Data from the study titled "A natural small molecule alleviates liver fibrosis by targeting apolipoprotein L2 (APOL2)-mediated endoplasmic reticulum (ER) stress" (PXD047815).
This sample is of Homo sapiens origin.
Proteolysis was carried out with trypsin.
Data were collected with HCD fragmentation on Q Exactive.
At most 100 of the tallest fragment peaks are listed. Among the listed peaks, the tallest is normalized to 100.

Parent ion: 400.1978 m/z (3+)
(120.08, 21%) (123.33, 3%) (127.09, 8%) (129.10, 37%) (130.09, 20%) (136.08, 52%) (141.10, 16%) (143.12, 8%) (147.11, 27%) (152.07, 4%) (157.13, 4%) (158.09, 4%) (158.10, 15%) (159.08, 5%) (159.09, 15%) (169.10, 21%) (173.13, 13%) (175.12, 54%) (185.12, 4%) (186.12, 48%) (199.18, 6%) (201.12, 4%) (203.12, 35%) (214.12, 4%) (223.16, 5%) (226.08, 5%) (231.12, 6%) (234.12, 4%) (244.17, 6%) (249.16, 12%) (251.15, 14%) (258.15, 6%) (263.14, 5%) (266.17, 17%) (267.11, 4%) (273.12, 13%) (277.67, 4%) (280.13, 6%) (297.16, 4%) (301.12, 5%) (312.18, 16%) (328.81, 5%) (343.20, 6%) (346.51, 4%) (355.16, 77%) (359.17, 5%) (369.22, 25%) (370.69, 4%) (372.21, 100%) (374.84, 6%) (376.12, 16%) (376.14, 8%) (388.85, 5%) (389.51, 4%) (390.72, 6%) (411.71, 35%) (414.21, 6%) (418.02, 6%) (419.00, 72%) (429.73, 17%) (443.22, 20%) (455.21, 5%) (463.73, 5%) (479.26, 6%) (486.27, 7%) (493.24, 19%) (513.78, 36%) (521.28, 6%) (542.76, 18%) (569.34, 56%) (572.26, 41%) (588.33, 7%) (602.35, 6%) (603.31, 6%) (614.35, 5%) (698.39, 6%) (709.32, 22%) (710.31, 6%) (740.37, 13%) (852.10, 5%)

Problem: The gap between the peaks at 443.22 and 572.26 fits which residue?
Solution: The separation is 129.04, consistent with glutamate (E) at residue mass 129.04.

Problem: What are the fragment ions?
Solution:
y1+	175.12
y2+	312.18
y3+	443.22
y4+	572.26
y5+	709.32
y5++	355.16
y6++	411.71
y7++	493.24
b2+	214.12
y1-NH3+	158.09
a2+	186.12
internal-YLH	414.21
imm. Y	136.08

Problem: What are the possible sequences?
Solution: {"NVYLHEMHR": 0.99}

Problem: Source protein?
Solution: Microtubule-associated protein 9 (MAP9, Q49MG5), residues 437 to 445.

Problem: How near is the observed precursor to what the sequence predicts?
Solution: The expected m/z is 400.1977, making the error +0.2 ppm.

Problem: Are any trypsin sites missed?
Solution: No.